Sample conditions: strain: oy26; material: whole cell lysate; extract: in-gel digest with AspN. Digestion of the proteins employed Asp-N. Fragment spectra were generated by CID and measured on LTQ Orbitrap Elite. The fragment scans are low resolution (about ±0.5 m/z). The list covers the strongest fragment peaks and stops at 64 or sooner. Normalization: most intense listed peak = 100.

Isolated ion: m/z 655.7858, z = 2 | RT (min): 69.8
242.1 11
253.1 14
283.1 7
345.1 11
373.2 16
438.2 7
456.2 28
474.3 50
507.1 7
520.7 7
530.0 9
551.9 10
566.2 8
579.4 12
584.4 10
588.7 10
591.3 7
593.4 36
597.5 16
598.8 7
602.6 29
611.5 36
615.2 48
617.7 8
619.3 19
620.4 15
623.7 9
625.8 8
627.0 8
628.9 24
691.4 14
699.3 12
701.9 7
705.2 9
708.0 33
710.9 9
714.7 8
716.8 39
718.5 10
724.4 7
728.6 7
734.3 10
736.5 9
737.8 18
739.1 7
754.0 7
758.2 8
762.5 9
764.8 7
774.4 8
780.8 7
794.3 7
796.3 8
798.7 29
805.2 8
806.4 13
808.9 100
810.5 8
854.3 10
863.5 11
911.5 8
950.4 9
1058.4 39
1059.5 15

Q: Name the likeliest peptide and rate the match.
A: DGSTSSRYGFYA, 0.99

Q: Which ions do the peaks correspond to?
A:
- b10, 1058.4
- b11^2, 611.5
- b10 iso1, 1059.5
- y2, 253.1
- b7, 691.4
- y7, 863.5
- b3-H2O, 242.1
- b8, 854.3
- y8, 950.4
- b9, 911.5

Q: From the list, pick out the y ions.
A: y2, y7 and y8.